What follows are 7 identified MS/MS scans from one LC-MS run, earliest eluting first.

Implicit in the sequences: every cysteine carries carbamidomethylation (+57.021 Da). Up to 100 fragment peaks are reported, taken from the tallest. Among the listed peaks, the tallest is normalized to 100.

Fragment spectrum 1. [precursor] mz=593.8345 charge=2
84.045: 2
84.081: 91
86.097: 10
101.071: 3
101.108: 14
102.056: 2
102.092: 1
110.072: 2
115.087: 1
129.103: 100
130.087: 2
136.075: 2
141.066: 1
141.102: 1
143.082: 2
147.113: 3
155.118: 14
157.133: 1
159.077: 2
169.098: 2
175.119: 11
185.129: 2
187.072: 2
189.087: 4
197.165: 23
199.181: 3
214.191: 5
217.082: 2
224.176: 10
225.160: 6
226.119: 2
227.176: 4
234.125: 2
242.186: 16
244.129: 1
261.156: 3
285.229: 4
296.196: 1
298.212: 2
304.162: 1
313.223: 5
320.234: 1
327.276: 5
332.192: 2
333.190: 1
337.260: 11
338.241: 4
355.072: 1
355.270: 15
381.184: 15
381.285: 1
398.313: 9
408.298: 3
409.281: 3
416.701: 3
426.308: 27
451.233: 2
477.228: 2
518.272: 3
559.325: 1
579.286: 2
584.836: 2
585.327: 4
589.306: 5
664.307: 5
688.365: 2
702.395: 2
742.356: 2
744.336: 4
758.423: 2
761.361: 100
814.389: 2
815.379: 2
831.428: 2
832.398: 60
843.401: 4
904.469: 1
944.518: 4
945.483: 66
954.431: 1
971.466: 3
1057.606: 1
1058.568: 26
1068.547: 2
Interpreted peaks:
m/z 84.05: imm(E-H2O)
m/z 84.08: imm(K-NH3)
m/z 86.10: imm(L/I)
m/z 101.11: a1
m/z 102.06: imm(E)
m/z 141.07: GT-H2O internal
m/z 141.10: AP-CO internal
m/z 157.13: IA-CO internal
m/z 159.08: GT internal
m/z 169.10: AP internal
m/z 175.12: y1
m/z 185.13: IA internal
m/z 199.18: LI-CO internal
m/z 214.19: a2
m/z 224.18: b2-H2O
m/z 225.16: b2-NH3
m/z 226.12: PAG internal
m/z 227.18: LI internal
m/z 242.19: b2
m/z 298.21: LIA internal
m/z 304.16: y2
m/z 327.28: a3
m/z 337.26: b3-H2O
m/z 338.24: b3-NH3
m/z 355.27: b3
m/z 381.18: y7++
m/z 398.31: a4
m/z 408.30: b4-H2O
m/z 409.28: b4-NH3
m/z 416.70: y8++
m/z 426.31: b4
m/z 585.33: precursor-NH3++
m/z 664.31: y6
m/z 744.34: y7-NH3
m/z 761.36: y7
m/z 814.39: y8-H2O
m/z 815.38: y8-NH3
m/z 832.40: y8
m/z 945.48: y9
m/z 1058.57: y10
Top candidate: KLIAPAGTMER
Chance of being right: 99%
Close rivals: none
Matched intensity: 71%
Order not fixed by the main ion series: A6-M9
Likely co-fragmented peptide: SEQTYQFER, 2+, precursor 594.27. Ions: b2 217.08, y3 451.23, y4 579.29, y5 742.36, y6 843.40, y7 971.47

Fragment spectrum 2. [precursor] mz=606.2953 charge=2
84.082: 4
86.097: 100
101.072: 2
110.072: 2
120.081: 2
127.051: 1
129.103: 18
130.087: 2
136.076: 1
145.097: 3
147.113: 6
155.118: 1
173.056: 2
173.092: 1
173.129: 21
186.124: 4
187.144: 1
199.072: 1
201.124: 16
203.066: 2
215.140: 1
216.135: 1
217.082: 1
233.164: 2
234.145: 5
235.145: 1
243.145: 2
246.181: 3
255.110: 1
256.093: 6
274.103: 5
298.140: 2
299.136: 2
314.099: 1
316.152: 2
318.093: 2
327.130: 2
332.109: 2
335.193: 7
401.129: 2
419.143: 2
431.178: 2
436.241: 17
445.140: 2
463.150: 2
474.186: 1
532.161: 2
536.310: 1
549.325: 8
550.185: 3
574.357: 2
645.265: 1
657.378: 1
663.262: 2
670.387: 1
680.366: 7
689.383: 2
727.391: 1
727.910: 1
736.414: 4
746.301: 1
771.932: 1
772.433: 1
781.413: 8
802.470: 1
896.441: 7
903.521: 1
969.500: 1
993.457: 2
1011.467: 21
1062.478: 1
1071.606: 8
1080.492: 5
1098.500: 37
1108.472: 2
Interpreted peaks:
m/z 84.08: imm(K-NH3)
m/z 86.10: imm(L/I)
m/z 129.10: y1-H2O
m/z 130.09: y1-NH3
m/z 147.11: y1
m/z 173.13: a2
m/z 187.14: IT-CO internal
m/z 199.07: DT-H2O internal
m/z 201.12: b2
m/z 203.07: SD internal
m/z 215.14: IT internal
m/z 216.14: y2-H2O
m/z 217.08: DT internal
m/z 234.15: y2
m/z 235.15: y2 isotope
m/z 298.14: b3-H2O
m/z 314.10: DDT-H2O internal
m/z 316.15: b3
m/z 318.09: SDD internal
m/z 332.11: DDT internal
m/z 335.19: y3
m/z 419.14: SDDT internal
m/z 431.18: b4
m/z 436.24: y4
m/z 463.15: DDTM internal
m/z 549.33: y5
m/z 663.26: b6
m/z 680.37: y6
m/z 781.41: y7
m/z 896.44: y8
m/z 993.46: y9-H2O
m/z 1011.47: y9
m/z 1080.49: y10-H2O
m/z 1098.50: y10
Top candidate: ISDDTMITTSK
Chance of being right: 99%
Close rivals: none
Matched intensity: 79%
Order not fixed by the main ion series: none

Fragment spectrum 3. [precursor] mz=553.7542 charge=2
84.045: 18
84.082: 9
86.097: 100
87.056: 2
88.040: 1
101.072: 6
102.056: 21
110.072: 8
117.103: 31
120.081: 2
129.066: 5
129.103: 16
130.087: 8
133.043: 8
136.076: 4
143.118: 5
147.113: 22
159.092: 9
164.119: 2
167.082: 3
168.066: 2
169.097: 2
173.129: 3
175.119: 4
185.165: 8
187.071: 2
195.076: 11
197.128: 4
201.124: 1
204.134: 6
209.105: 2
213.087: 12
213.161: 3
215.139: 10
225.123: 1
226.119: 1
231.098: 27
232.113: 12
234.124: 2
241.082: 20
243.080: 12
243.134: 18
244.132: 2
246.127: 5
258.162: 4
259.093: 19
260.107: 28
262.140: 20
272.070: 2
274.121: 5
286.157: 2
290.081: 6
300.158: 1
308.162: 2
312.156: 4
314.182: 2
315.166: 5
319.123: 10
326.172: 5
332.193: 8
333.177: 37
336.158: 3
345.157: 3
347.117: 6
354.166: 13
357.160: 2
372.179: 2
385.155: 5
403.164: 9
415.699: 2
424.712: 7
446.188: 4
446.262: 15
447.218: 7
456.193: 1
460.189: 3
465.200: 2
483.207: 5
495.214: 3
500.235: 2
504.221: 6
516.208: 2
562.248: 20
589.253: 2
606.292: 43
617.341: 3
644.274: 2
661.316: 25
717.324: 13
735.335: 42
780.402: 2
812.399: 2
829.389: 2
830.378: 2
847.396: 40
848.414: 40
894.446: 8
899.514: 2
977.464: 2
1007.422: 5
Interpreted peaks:
m/z 84.05: imm(E-H2O)
m/z 84.08: imm(K-NH3)
m/z 86.10: imm(L/I)
m/z 88.04: imm(D)
m/z 102.06: a1
m/z 129.10: y1-H2O
m/z 130.09: y1-NH3
m/z 133.04: imm(C(cam))
m/z 147.11: y1
m/z 187.07: AD internal
m/z 215.14: EL-CO internal
m/z 225.12: EL-H2O internal
m/z 231.10: a2
m/z 241.08: b2-H2O
m/z 243.13: EL internal
m/z 244.13: y2-H2O
m/z 246.13: CI-CO internal
m/z 259.09: b2
m/z 262.14: y2
m/z 272.07: EC-H2O internal
m/z 274.12: CI internal
m/z 290.08: EC internal
m/z 300.16: IAD internal
m/z 315.17: y3-H2O
m/z 333.18: y3
m/z 345.16: CIA internal
m/z 354.17: b3-H2O
m/z 372.18: b3
m/z 385.16: LEC-H2O internal
m/z 403.16: LEC internal
m/z 424.71: y7++
m/z 446.26: y4
m/z 460.19: CIAD internal
m/z 483.21: b4-H2O
m/z 606.29: y5
m/z 717.32: y6-H2O
m/z 735.34: y6
m/z 848.41: y7
m/z 977.46: y8
Top candidate: EELECIADK
Chance of being right: 99%
Close rivals: none
Matched intensity: 61%
Order not fixed by the main ion series: none

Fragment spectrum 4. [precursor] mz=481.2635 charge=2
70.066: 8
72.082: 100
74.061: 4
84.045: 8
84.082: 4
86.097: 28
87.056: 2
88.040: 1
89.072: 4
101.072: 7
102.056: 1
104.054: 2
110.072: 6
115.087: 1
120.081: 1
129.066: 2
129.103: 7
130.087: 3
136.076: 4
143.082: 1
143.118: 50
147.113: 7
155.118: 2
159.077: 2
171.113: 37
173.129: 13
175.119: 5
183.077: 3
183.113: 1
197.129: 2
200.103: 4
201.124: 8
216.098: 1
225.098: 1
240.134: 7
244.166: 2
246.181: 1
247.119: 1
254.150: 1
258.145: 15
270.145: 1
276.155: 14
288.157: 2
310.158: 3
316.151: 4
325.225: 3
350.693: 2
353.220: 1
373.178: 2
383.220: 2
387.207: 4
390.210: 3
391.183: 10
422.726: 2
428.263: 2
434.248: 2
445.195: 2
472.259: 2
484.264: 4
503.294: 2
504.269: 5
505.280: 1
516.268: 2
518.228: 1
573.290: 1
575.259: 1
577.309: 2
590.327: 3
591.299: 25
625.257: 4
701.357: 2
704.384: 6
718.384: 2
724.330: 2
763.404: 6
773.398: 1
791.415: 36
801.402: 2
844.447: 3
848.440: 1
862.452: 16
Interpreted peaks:
m/z 72.08: imm(V)
m/z 84.05: imm(E-H2O)
m/z 84.08: imm(K-NH3)
m/z 86.10: imm(L/I)
m/z 88.04: imm(D)
m/z 102.06: imm(E)
m/z 129.10: y1-H2O
m/z 130.09: y1-NH3
m/z 143.12: a2
m/z 147.11: y1
m/z 159.08: AS internal
m/z 171.11: b2
m/z 173.13: SI-CO internal
m/z 183.11: SI-H2O internal
m/z 201.12: SI internal
m/z 240.13: b3-H2O
m/z 258.15: b3
m/z 270.15: SIS-H2O internal
m/z 276.16: y2
m/z 288.16: SIS internal
m/z 316.15: SLD internal
m/z 353.22: b4-H2O
m/z 373.18: y3-H2O
m/z 387.21: y7-H2O++
m/z 391.18: y3
m/z 422.73: y8-H2O++
m/z 445.20: SLDE internal
m/z 472.26: precursor-H2O++
m/z 504.27: y4
m/z 505.28: y4 isotope
m/z 573.29: y5-H2O
m/z 591.30: y5
m/z 704.38: y6
m/z 773.40: y7-H2O
m/z 791.42: y7
m/z 844.45: y8-H2O
m/z 862.45: y8
Top candidate: VASISLDEK
Chance of being right: 99%
Close rivals: none
Matched intensity: 79%
Order not fixed by the main ion series: none

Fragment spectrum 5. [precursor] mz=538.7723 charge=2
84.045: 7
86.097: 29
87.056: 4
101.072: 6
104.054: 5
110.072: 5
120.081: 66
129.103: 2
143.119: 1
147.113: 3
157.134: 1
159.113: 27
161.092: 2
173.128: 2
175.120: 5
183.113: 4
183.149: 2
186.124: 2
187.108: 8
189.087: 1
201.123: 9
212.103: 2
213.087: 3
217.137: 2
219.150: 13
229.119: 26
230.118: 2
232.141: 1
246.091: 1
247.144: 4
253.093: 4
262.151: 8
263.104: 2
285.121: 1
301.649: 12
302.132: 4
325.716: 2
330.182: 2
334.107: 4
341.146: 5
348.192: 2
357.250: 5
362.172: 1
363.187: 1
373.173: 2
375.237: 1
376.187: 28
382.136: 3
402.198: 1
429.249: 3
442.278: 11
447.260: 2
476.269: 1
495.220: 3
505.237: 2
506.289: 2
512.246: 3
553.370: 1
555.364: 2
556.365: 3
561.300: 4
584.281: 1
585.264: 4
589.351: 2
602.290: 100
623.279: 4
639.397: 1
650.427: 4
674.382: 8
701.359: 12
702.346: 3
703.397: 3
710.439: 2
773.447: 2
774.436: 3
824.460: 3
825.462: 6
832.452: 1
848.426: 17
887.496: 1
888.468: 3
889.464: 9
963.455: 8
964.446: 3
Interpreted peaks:
m/z 84.05: imm(E-H2O)
m/z 86.10: imm(L/I)
m/z 87.06: imm(N)
m/z 120.08: imm(F)
m/z 175.12: y1
m/z 201.12: a2
m/z 212.10: PN internal
m/z 219.15: FV-CO internal
m/z 229.12: b2
m/z 230.12: b2 isotope
m/z 247.14: FV internal
m/z 262.15: y2
m/z 263.10: DF internal
m/z 301.65: y5++
m/z 341.15: PNE internal
m/z 348.19: a3
m/z 362.17: DFV internal
m/z 376.19: b3
m/z 505.24: y4
m/z 584.28: y5-H2O
m/z 585.26: y5-NH3
m/z 602.29: y5
m/z 701.36: y6
m/z 848.43: y7
m/z 963.46: y8
m/z 964.45: y8 isotope
Top candidate: LDFVPNESR
Chance of being right: 99%
Close rivals: none
Matched intensity: 65%
Order not fixed by the main ion series: N6-E7
Likely co-fragmented peptide: SVDAM[Oxidation]IPIGR, 2+, precursor 537.79. Ions: b2 187.11, y2 232.14, b3 302.13, b4 373.17, y4 442.28, y5 555.36, y8 888.47

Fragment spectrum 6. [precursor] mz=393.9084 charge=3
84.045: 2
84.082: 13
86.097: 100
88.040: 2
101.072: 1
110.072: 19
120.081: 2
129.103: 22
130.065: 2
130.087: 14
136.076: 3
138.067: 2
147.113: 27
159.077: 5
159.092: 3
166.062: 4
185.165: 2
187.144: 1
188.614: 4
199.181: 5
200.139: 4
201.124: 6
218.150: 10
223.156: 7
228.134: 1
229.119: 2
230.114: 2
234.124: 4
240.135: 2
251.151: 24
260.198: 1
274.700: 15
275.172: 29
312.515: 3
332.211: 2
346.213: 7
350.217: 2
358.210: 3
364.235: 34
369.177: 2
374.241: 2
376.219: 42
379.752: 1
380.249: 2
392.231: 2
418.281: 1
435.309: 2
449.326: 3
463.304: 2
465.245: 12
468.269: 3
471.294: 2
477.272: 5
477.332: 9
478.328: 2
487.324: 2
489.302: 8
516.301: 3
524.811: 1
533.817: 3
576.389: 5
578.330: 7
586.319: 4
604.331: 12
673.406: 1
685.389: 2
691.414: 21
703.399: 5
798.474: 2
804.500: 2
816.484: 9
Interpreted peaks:
m/z 84.08: imm(K-NH3)
m/z 86.10: imm(L/I)
m/z 88.04: imm(D)
m/z 110.07: imm(H)
m/z 129.10: y1-H2O
m/z 130.09: y1-NH3
m/z 147.11: y1
m/z 159.08: TG internal
m/z 188.61: y4++
m/z 199.18: a2
m/z 200.14: y2-H2O
m/z 201.12: y2-NH3
m/z 218.15: y2
m/z 223.16: LH-CO internal
m/z 229.12: DL internal
m/z 230.11: TGA internal
m/z 251.15: LH internal
m/z 275.17: y3
m/z 346.21: b6++
m/z 350.22: HLV internal
m/z 358.21: y4-H2O
m/z 364.24: b3
m/z 376.22: y4
m/z 463.30: LHLV internal
m/z 465.25: HLVD internal
m/z 468.27: y9-H2O++
m/z 471.29: y5-H2O
m/z 477.27: y9++
m/z 489.30: y5
m/z 524.81: y10-H2O++
m/z 533.82: y10++
m/z 576.39: b5
m/z 586.32: y6-H2O
m/z 604.33: y6
m/z 673.41: b6-H2O
m/z 685.39: y7-H2O
m/z 691.41: b6
m/z 703.40: y7
m/z 798.47: y8-H2O
m/z 804.50: b7
m/z 816.48: y8
Top candidate: LLHLVDLTGAK
Chance of being right: 99%
Close rivals: none
Matched intensity: 85%
Order not fixed by the main ion series: none

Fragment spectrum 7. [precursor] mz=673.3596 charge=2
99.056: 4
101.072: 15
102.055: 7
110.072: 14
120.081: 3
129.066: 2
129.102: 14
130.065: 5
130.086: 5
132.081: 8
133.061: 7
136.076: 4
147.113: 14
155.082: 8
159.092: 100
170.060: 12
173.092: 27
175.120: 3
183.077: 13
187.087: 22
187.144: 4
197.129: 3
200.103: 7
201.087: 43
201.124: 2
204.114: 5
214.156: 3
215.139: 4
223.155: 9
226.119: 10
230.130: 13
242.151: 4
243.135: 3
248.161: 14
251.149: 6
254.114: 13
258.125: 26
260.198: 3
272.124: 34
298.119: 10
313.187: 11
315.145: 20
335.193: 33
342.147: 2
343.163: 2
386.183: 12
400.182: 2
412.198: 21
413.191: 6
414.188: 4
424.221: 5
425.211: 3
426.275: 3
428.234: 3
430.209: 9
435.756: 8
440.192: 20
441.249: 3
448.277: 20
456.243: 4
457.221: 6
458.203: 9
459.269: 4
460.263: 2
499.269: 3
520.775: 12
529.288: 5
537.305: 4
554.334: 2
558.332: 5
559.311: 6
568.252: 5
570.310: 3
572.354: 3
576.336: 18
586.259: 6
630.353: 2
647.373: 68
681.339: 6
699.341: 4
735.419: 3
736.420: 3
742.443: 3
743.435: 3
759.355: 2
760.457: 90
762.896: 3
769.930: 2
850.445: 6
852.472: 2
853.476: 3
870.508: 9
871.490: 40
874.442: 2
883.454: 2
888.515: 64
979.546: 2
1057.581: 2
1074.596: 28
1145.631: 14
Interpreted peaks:
m/z 101.07: imm(Q)
m/z 102.06: a1
m/z 129.10: y1-H2O
m/z 130.09: y1-NH3
m/z 147.11: y1
m/z 159.09: imm(W)
m/z 173.09: a2
m/z 183.08: b2-H2O
m/z 200.10: AQ internal
m/z 201.09: b2
m/z 201.12: LS internal
m/z 214.16: QL-CO internal
m/z 230.13: AW-CO internal
m/z 242.15: QL internal
m/z 248.16: y2
m/z 254.11: b3-H2O
m/z 258.13: AW internal
m/z 272.12: b3
m/z 313.19: QLA internal
m/z 315.15: WQ internal
m/z 335.19: y3
m/z 386.18: AWQ internal
m/z 426.28: LAQL internal
m/z 428.23: WQL internal
m/z 430.21: a4
m/z 435.76: y8-H2O++
m/z 440.19: b4-H2O
m/z 441.25: QLAQ internal
m/z 448.28: y4
m/z 457.22: AAWQ internal
m/z 458.20: b4
m/z 499.27: AWQL internal
m/z 529.29: y9-NH3++
m/z 559.31: y5-NH3
m/z 568.25: b5-H2O
m/z 576.34: y5
m/z 586.26: b5
m/z 647.37: y6
m/z 681.34: b6-H2O
m/z 699.34: b6
m/z 742.44: y7-H2O
m/z 743.44: y7-NH3
m/z 760.46: y7
m/z 870.51: y8-H2O
m/z 871.49: y8-NH3
m/z 888.52: y8
m/z 1074.60: y9
m/z 1145.63: y10
Top candidate: EAAWQLAQLSTK
Chance of being right: 99%
Close rivals: none
Matched intensity: 77%
Order not fixed by the main ion series: E1-A2

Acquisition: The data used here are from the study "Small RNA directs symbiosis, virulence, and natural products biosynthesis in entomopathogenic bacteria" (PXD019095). The sample derives from Photorhabdus laumondii. Cell pellets lysed in deoxycholate buffer, reduced with TCEP, alkylated with chloroacetamide, trypsin digested, desalted on C18 spin columns; nanoLC C18 30 min gradient on Q Exactive Plus, label-free quantification. Digest: trypsin.